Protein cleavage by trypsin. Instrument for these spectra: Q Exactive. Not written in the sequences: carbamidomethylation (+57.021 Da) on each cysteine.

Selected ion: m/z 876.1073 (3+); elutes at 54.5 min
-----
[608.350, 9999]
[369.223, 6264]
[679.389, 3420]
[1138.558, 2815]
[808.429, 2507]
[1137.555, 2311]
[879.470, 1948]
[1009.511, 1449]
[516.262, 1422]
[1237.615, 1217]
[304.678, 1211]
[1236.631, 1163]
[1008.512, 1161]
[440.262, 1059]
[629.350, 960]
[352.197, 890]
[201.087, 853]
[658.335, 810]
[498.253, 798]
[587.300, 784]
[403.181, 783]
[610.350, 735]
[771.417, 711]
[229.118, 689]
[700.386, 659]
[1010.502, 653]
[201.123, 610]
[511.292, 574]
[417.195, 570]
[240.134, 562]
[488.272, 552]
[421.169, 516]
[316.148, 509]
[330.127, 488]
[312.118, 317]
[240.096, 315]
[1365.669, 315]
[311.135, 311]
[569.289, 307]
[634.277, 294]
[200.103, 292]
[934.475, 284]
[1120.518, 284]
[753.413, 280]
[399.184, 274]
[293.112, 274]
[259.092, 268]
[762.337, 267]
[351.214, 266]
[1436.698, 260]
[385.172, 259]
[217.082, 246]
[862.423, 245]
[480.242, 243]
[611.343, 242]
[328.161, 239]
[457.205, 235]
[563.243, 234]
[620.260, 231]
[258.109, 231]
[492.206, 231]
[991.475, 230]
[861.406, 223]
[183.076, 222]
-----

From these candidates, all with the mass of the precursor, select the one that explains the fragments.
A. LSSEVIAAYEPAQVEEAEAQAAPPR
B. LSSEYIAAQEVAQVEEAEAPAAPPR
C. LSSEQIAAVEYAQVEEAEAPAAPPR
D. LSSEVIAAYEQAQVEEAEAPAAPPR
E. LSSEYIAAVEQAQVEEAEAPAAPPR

Answer: D
b and y ions matched: 10 for A, 14 for B, 15 for C, 19 for D and 15 for E.

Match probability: 99%
Fragment annotation:
183.08,EA-H2O internal
200.10,QA internal
201.09,EA internal
201.12,b2
217.08,SE internal
229.12,EV internal
240.10,EQ-H2O internal
240.13,APA internal
258.11,EQ internal
259.09,EE internal
293.11,YE internal
304.68,y6^2
312.12,EEA-H2O internal
316.15,SEV internal
328.16,QAQ internal
330.13,EEA internal
351.21,y3-H2O
352.20,y3-NH3
369.22,y3
399.18,b4-H2O
403.18,SSEV internal
417.20,b4
421.17,YEQ internal
440.26,y4
457.21,EQAQ internal
488.27,a5
492.21,AYEQ internal
498.25,b5-H2O
511.29,y5
516.26,b5
569.29,y11^2
608.35,y6
611.34,b6-H2O
629.35,b6
679.39,y7
700.39,b7
753.41,b8-H2O
771.42,b8
808.43,y8
879.47,y9
934.48,b9
991.48,y10-NH3
1008.51,y10
1009.51,y10 iso1
1120.52,y11-NH3
1137.56,y11
1138.56,y11 iso1
1236.63,y12